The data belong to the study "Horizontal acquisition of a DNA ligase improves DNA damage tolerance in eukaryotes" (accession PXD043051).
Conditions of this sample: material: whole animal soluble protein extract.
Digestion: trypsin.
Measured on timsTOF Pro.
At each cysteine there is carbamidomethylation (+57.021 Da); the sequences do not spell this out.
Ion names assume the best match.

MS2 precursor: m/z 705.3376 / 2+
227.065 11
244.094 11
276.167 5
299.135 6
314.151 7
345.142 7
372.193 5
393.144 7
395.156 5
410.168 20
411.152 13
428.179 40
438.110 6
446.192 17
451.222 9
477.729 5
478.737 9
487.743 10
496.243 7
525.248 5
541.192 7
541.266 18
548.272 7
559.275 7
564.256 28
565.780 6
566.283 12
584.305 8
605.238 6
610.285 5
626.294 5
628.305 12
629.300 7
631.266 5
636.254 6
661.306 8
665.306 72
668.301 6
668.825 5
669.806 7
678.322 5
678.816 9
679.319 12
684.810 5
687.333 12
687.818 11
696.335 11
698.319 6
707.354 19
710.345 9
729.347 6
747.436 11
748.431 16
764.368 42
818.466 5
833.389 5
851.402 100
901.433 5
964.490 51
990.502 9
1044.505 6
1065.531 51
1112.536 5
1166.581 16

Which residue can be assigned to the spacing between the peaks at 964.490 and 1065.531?
With a residue mass of 101.048, threonine (T) matches the gap of 101.041.

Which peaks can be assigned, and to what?
851.40 = y7; 665.31 = y5; 1065.53 = y9; 964.49 = y8; 764.37 = y6; 428.18 = b4-H2O; 564.26 = y4; 541.27 = b5-H2O; 446.19 = b4; 1166.58 = y10; 628.31 = b6-H2O; 244.09 = b2; 696.34 = prec-H2O++; 227.07 = b2-NH3; 345.14 = b3; 559.28 = b5; 276.17 = y2; 833.39 = y7-H2O

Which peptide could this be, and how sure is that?
DQTTLSVTCQTR (0.99)

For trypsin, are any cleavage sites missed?
No site was missed.